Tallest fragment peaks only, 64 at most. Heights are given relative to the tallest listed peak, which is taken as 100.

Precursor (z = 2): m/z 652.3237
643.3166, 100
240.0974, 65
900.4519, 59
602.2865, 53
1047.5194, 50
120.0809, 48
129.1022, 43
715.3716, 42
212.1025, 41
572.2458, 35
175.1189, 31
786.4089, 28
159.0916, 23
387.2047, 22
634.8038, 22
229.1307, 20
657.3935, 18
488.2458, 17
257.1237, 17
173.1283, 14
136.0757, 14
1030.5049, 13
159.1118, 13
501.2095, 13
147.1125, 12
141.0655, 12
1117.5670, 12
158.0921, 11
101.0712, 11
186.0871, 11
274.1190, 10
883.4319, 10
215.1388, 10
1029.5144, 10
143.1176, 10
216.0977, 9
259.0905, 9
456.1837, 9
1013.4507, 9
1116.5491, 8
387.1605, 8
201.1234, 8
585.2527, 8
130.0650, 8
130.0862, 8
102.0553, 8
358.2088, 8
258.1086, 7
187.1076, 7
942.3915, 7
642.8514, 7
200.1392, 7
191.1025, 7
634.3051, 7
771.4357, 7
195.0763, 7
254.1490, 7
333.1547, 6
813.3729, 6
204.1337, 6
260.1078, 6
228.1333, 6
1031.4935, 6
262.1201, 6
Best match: [+57.0215]-QAFNAINTPDR
ID confidence: 65%
Also possible: anything else (prob. 35%)
Measured neutral mass: 1302.633 Da
Explained peaks:
imm(Q) 101.0712
imm(F) 120.0809
a1 158.0921
y1 175.1189
b1 186.0871
internal IN-CO 200.1392
internal NT 216.0977
internal IN 228.1333
a2 229.1307
b2-NH3 240.0974
b2 257.1237
internal FN 262.1201
internal AFN 333.1547
y4 488.2458
b4-NH3 501.2095
b5-NH3 572.2458
y5 602.2865
prec-H2O^2+ 643.3166
y6 715.3716
y7 786.4089
y8-NH3 883.4319
y8 900.4519
y9-H2O 1029.5144
y9 1047.5194

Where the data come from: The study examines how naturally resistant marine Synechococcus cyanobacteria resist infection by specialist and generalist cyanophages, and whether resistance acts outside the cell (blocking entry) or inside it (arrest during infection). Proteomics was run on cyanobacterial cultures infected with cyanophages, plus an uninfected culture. The sample: organism: Synechococcus; treatment: cyanophage infection. Digestion protease: trypsin. The instrument was Q Exactive, and the fragmentation method was HCD.